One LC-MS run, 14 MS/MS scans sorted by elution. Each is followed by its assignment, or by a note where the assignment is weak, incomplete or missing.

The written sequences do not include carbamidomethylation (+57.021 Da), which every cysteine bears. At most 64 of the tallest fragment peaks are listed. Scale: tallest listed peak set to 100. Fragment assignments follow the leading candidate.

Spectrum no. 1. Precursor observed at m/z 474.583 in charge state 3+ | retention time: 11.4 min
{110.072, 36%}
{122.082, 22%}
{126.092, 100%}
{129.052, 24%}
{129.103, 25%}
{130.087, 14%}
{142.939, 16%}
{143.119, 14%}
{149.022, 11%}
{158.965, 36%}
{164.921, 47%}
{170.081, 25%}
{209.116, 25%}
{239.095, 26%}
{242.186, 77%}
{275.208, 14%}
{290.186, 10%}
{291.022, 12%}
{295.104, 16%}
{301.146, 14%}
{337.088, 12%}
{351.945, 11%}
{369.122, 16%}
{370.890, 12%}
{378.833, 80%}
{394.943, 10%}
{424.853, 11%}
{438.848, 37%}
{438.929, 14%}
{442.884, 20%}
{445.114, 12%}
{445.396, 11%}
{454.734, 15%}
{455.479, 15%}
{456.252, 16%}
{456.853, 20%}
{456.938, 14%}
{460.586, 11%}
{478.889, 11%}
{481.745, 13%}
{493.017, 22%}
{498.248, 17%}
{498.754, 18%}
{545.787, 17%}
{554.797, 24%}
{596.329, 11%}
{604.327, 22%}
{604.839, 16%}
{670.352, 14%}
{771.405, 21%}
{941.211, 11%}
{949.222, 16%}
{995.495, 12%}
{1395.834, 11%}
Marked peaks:
* 275.208 = y_2 +KK
* 670.352 = y_5 +EEH
* 771.405 = y_6 +T
* 454.734 = y_7++ +H
* 995.495 = y_8 +S
* 498.248 = y_8++
* 554.797 = y_9++ +L
* 604.327 = y_10++ +V
* 129.103 = y_1-H2O
* 130.087 = y_1-NH3
* 545.787 = y_9-H2O++
* 110.072 = imm H
* 498.754 = y_8++ iso1
Peptide call: K[Malonyl]VLSHTEEHKK
Match probability: 0.95
Cleavages seen: 7 of 10
Protein match: Very-long-chain (3R)-3-hydroxyacyl-CoA dehydratase 2 (Hacd2, Q9D3B1)
Residues whose order the peaks leave open: E7-H9

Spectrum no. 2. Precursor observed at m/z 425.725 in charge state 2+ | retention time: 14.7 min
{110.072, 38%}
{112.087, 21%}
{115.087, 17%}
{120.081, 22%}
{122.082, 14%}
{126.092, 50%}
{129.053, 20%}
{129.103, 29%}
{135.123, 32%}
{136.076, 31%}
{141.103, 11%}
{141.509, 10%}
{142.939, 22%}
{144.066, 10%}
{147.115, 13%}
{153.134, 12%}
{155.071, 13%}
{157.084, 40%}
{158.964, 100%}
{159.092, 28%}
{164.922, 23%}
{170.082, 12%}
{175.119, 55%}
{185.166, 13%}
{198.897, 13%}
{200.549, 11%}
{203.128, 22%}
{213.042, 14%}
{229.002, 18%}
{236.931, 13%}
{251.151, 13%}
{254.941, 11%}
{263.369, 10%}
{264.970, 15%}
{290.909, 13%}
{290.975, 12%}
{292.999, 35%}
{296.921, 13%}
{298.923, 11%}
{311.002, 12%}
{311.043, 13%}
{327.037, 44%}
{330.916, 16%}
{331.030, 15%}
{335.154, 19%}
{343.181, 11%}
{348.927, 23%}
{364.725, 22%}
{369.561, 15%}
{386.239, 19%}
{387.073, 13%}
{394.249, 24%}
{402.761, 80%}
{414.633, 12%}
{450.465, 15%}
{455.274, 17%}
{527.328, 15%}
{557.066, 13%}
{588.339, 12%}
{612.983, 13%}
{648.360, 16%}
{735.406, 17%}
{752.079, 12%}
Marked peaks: -
Peptide call: not identified

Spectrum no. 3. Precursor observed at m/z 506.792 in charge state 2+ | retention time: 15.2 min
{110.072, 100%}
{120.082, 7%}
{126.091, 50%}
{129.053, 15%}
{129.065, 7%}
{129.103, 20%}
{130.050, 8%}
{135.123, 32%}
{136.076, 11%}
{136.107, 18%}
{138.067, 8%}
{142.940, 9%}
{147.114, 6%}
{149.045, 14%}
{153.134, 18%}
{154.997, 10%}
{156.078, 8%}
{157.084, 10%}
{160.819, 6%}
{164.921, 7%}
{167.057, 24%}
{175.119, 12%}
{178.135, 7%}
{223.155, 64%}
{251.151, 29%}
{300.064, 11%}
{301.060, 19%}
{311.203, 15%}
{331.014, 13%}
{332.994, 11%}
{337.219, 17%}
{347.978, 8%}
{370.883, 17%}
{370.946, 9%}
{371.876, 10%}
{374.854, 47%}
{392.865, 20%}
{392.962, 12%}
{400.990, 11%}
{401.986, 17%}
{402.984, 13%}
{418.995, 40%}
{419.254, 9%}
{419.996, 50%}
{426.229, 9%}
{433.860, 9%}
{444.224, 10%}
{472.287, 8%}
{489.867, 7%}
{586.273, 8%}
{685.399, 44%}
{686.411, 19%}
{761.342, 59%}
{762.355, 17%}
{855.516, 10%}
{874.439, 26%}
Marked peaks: -
Peptide call: unidentified

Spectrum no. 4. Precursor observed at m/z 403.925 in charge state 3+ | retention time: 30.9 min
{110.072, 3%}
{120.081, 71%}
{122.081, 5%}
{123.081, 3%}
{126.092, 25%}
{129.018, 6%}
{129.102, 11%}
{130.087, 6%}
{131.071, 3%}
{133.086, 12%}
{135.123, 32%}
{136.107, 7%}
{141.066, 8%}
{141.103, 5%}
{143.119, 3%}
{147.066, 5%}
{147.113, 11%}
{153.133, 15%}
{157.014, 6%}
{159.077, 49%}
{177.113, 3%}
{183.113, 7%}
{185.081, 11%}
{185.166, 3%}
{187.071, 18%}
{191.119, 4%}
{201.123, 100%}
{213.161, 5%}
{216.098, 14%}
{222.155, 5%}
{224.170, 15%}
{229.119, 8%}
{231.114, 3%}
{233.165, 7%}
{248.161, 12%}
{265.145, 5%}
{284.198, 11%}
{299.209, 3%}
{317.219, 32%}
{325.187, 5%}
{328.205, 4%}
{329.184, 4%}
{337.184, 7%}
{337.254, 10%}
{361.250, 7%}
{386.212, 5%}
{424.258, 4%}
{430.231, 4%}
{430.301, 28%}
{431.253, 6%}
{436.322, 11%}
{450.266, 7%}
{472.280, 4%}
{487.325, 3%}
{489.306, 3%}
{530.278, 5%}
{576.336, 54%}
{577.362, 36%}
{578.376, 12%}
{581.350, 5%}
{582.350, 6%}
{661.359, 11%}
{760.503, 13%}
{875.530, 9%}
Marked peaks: -
Peptide call: unknown

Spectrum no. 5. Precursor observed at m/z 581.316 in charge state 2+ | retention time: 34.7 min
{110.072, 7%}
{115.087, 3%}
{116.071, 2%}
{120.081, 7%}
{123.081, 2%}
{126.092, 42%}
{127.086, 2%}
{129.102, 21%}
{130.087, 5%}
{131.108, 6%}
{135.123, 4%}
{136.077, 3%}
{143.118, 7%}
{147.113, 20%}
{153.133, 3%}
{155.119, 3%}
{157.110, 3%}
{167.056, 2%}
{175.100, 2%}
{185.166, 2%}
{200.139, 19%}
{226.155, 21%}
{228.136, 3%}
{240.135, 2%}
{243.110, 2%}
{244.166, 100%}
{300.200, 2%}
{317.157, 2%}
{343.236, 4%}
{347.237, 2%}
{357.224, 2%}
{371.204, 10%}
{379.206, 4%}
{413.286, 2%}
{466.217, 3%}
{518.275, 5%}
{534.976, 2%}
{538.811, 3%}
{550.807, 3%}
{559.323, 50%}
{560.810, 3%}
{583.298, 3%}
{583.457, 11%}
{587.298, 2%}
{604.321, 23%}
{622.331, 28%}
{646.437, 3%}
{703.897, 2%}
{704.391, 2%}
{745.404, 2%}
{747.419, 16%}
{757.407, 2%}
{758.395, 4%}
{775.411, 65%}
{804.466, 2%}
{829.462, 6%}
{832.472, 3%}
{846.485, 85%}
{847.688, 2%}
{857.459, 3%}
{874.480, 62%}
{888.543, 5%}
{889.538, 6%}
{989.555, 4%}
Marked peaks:
* 147.113 = y_1 +K
* 244.166 = y_2 +P
* 343.236 = y_3 +V
* 371.204 = b_3 +RVD
* 518.275 = b_4 +F
* 129.102 = y_1-H2O
* 130.087 = y_1-NH3
* 226.155 = y_2-H2O
* 587.298 = b_5-H2O
* 120.081 = imm F
Peptide call: RVDFSK[Malonyl]VPK
Match probability: 0.80

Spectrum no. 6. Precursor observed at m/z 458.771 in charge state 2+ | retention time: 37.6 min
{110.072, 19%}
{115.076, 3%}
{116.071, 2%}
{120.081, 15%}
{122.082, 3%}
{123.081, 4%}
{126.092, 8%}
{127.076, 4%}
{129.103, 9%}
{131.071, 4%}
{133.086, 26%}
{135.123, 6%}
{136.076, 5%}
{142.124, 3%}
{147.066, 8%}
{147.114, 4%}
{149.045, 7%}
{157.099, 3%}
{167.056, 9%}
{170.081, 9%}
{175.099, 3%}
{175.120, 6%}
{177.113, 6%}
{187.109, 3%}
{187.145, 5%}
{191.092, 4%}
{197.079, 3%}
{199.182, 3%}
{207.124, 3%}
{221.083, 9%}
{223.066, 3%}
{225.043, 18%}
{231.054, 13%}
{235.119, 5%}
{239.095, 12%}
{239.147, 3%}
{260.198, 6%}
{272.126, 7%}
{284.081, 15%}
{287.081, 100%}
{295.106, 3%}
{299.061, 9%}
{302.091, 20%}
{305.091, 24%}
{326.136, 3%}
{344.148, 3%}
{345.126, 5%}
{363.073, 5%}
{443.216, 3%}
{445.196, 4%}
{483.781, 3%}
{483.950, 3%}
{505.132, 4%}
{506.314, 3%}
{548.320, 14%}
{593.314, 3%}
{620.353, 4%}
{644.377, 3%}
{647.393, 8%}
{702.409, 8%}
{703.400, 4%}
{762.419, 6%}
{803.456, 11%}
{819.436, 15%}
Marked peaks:
* 147.114 = y_1 +K
* 260.198 = y_2 +L
* 702.409 = y_5 +K[Malonyl]DI
* 803.456 = y_6 +T
* 129.103 = y_1-H2O
* 187.145 = a_2
Peptide call: ITK[Malonyl]DILK
Match probability: 0.30
Lower-ranked matches: LTK[Malonyl]DLLK (0.30)

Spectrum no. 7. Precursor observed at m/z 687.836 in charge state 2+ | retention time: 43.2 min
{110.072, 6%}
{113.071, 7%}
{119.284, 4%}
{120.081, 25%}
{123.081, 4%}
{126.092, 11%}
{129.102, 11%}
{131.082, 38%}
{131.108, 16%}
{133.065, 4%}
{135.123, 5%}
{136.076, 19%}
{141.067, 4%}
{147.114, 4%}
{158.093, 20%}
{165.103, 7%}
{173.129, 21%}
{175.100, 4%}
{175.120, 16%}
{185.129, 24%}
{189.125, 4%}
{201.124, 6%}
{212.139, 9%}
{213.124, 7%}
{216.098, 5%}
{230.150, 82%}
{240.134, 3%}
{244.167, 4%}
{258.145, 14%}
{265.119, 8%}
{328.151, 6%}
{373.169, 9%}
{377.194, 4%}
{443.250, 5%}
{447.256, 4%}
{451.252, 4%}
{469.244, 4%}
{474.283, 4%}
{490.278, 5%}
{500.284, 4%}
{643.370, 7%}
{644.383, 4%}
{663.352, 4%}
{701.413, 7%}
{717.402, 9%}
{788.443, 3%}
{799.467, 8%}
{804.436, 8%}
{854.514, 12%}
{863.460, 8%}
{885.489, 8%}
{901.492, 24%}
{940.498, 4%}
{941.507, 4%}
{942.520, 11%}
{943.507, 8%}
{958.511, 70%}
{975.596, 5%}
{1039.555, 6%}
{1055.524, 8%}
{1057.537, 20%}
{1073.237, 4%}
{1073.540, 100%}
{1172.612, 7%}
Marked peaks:
* 175.120 = y_1 +R
* 474.283 = y_3 +IW
* 701.413 = y_5 +QV
* 958.511 = y_7 +EQ
* 1073.540 = y_8 +D
* 158.093 = y_1-NH3
* 940.498 = y_7-H2O
* 1055.524 = y_8-H2O
* 941.507 = y_7-H2O iso1
Peptide call: SK[Malonyl]DEQQVIWR
Match probability: 0.65

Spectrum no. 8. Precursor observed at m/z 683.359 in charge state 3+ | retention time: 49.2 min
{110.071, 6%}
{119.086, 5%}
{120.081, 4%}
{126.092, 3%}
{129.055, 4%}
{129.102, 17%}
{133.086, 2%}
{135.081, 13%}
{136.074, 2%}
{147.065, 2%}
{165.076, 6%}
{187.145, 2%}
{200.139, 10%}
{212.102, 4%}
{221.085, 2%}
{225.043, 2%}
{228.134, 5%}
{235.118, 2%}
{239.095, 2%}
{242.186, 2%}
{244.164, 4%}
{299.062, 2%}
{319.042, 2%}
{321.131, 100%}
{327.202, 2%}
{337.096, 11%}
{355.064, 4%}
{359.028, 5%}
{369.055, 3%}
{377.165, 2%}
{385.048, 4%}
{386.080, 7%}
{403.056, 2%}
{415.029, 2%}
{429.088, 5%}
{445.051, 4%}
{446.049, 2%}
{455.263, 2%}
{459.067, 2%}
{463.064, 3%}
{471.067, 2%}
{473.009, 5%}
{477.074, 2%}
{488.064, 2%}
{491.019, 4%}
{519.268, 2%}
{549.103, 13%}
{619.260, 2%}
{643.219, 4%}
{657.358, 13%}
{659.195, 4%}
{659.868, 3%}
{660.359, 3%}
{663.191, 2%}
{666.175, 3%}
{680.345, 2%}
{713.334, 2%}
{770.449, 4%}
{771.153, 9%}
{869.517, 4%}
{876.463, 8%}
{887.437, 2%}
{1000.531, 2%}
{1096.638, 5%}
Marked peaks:
* 244.164 = y_2 +PK
* 680.345 = y_5 +WYS
* 876.463 = y_7 +PV
* 235.118 = b_2 +HP
* 129.102 = y_1-H2O
* 110.071 = imm H
* 136.074 = imm Y
Peptide call: HPKNPDVGLK[Malonyl]PVWYSPK
Match probability: 0.25
Lower-ranked matches: HPK[Malonyl]NPDVGLKPVWYSPK (0.10)

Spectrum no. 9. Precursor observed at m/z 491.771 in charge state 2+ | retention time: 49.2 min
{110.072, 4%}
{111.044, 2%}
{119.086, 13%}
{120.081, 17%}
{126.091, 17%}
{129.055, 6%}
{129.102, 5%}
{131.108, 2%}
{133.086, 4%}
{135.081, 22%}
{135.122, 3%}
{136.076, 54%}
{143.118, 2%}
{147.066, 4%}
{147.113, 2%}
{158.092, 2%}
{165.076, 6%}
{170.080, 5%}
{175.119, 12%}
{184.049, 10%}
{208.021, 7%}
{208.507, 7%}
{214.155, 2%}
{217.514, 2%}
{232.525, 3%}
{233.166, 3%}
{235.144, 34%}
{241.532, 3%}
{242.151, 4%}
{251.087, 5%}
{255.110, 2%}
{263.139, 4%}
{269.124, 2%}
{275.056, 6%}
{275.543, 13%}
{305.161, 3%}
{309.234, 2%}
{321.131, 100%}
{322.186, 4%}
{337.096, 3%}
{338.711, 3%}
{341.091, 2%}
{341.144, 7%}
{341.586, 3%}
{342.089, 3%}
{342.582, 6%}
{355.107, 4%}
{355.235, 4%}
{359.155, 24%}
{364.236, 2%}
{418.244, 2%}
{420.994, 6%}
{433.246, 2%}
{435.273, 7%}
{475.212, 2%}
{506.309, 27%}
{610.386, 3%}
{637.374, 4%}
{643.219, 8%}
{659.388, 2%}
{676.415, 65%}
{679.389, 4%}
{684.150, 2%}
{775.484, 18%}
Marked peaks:
* 175.119 = y_1 +R
* 322.186 = y_2 +F
* 435.273 = y_3 +L
* 506.309 = y_4 +A
* 263.139 = b_2 +YV
* 158.092 = y_1-NH3
* 305.161 = y_2-NH3
* 418.244 = y_3-NH3
* 235.144 = a_2
* 120.081 = imm F
* 136.076 = imm Y
Peptide call: YVK[Malonyl]ALFR
Match probability: 0.80

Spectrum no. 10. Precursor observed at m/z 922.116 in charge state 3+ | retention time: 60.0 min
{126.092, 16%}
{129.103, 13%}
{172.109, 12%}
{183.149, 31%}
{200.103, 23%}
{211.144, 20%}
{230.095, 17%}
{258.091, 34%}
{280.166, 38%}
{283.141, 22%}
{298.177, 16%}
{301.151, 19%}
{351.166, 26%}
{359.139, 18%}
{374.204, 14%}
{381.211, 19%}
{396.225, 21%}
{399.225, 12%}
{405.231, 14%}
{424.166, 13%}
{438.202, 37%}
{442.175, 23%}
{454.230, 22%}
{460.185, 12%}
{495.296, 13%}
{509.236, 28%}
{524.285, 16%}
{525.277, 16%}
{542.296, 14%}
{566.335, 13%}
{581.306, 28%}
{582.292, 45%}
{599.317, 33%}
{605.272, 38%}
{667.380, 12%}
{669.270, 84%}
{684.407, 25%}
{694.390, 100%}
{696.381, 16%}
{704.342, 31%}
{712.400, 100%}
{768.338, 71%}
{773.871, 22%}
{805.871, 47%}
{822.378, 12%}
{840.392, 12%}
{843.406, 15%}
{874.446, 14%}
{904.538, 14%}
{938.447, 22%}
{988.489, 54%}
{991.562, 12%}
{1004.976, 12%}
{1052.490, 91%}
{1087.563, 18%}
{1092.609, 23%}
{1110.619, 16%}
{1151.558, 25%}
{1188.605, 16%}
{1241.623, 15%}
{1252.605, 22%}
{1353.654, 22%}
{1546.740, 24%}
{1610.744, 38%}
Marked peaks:
* 351.166 = y_3 +GM[Oxidation]K
* 438.202 = y_4 +S
* 509.236 = y_5 +A
* 669.270 = y_6 +C
* 768.338 = y_7 +V
* 200.103 = b_2 +QA
* 301.151 = b_3 +T
* 542.296 = b_6 +LGA
* 599.317 = b_7 +G
* 712.400 = b_8 +L
* 1110.619 = b_12
* 129.103 = y_1-H2O
* 374.204 = y_4-CH4SO
* 605.272 = y_6-CH4SO
* 704.342 = y_7-CH4SO
* 283.141 = b_3-H2O
* 396.225 = b_4-H2O
* 454.230 = b_5-NH3
* 524.285 = b_6-H2O
* 581.306 = b_7-H2O
* 582.292 = b_7-NH3
* 694.390 = b_8-H2O
* 991.562 = b_11-H2O
* 1092.609 = b_12-H2O
* 172.109 = a_2
* 684.407 = a_8
* 183.149 = int. LP-CO
* 211.144 = int. LP
* 230.095 = int. PC-CO
* 258.091 = int. PC
* 280.166 = int. PIS-H2O
* 298.177 = int. PIS
* 359.139 = int. TPC
* 399.225 = int. PIST
* 460.185 = int. TPCT
Peptide call: QATLGAGLPISTPCTTVNK[Malonyl]VCASGM[Oxidation]K
Match probability: 0.90
Cleavages seen: 11 of 25
Protein match: Acetyl-CoA acetyltransferase, mitochondrial (Acat1, Q8QZT1)
Residues whose order the peaks leave open: Q1-A2, L4-A6, P9-T12, P13-K19, G24-K26

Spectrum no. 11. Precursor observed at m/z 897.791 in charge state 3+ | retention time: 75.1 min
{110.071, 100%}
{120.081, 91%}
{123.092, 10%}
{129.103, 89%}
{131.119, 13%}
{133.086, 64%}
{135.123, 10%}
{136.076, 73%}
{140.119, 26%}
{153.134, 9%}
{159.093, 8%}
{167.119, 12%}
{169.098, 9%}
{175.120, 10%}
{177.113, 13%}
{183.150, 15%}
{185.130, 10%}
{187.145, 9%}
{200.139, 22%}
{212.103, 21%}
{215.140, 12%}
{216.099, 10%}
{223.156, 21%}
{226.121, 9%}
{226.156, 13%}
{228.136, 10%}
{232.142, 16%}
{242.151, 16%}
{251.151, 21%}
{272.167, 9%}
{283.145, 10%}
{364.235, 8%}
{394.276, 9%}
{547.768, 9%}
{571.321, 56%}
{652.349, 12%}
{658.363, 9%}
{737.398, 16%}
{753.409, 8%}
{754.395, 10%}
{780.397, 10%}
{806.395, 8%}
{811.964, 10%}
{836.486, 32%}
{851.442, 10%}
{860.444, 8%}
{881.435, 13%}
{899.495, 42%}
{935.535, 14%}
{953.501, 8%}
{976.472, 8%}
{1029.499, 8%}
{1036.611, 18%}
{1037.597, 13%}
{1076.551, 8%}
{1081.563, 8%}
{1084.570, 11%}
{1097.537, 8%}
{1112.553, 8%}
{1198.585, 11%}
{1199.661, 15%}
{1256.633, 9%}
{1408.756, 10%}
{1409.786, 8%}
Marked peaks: -
Peptide call: unidentified

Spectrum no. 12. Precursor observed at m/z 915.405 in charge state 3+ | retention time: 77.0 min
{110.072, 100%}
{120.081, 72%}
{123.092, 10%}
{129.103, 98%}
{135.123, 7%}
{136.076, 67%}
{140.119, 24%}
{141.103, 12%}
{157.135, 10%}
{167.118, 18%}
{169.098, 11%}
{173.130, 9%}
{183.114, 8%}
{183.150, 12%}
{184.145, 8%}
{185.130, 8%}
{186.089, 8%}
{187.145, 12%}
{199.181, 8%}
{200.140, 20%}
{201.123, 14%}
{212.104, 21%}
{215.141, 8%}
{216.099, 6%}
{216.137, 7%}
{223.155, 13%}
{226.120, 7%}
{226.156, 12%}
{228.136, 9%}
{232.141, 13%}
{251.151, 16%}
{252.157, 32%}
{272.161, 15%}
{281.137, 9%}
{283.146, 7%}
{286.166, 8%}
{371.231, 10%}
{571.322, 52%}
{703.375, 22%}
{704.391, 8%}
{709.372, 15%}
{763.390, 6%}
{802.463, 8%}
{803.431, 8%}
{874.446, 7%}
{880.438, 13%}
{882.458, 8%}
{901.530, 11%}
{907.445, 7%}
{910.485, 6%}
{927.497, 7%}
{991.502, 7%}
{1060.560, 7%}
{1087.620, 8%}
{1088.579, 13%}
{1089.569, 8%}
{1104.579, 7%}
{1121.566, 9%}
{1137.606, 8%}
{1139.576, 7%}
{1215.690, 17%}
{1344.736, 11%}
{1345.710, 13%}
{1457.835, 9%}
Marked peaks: -
Peptide call: unknown

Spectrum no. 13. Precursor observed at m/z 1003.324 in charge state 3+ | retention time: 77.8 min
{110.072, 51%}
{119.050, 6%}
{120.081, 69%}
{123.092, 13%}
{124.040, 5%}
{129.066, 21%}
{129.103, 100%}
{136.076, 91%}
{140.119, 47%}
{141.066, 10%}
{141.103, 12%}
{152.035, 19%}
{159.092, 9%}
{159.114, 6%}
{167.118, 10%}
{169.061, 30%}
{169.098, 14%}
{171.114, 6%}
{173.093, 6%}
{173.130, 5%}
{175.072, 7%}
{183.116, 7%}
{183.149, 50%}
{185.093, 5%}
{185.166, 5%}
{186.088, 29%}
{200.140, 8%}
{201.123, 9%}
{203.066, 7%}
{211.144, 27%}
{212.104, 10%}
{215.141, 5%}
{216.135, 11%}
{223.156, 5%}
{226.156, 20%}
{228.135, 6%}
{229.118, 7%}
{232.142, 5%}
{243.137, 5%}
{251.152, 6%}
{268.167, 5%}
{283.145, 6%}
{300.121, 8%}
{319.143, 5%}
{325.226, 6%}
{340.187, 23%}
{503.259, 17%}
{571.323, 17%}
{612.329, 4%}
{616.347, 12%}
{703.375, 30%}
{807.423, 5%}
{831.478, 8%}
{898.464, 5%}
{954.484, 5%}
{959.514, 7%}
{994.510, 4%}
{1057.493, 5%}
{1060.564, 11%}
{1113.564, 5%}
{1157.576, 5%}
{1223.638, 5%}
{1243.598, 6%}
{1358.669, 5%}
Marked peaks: -
Peptide call: not identified

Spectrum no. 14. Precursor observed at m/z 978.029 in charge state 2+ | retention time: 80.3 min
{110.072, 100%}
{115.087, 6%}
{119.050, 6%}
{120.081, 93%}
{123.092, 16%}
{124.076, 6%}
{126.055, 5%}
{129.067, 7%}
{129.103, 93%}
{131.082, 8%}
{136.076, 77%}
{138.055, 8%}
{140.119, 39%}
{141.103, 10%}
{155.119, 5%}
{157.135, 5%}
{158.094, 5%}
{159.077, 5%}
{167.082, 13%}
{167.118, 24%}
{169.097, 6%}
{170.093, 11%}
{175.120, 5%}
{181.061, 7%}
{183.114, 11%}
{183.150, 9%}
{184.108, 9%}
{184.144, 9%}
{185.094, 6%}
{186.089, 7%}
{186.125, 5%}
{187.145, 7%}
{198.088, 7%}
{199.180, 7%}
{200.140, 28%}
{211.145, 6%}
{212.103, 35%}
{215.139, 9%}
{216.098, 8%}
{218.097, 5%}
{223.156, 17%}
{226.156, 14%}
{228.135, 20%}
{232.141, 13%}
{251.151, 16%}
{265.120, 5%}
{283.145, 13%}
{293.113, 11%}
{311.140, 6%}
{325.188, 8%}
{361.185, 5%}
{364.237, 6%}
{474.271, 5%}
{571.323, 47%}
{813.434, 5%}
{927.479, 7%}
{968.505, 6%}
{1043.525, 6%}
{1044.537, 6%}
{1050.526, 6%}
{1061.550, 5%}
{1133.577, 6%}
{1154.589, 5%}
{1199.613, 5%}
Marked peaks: -
Peptide call: unknown

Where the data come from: Sample species: Mus musculus. Sample details: material: liver; genotype: Acsf3 knockdown (sh-Acsf3); time: 21 hour; extract: anti-malonyl-lysine antibody enrichment; spike-in: heavy SILAC liver reference mix. Proteolytic enzyme: trypsin. The mass spectrometer used was Orbitrap Exploris 480, with HCD as the fragmentation method.